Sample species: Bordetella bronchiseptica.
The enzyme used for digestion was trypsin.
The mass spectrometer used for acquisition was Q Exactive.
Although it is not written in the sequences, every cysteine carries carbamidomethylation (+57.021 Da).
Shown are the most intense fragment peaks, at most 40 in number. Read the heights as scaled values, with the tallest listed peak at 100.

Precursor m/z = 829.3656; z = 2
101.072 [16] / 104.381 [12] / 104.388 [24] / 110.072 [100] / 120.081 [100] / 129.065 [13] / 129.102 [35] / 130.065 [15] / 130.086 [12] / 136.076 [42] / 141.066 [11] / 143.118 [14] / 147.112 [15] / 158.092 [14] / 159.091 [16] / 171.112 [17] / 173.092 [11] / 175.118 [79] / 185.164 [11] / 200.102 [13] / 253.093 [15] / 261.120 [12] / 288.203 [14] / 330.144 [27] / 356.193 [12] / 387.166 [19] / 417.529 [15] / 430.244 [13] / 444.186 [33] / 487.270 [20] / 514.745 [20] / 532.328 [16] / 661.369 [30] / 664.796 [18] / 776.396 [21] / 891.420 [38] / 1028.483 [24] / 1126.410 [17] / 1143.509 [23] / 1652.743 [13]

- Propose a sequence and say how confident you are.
    (pyro)-QAFGGADHDDEMLLR, near certain, 99%

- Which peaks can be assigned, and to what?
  {"101.07": "imm. Q", "110.07": "imm. H", "120.08": "imm. F", "129.07": "int. GA", "158.09": "y1-NH3", "175.12": "y1", "253.09": "int. DH", "288.20": "y2", "330.14": "b3", "387.17": "b4", "444.19": "b5", "514.75": "y8^2", "532.33": "y4", "661.37": "y5", "664.80": "y12^2", "776.40": "y6", "891.42": "y7", "1028.48": "y8", "1126.41": "b11", "1143.51": "y9"}

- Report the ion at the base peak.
  m/z 110.072 = imm. H; the immonium ion of histidine.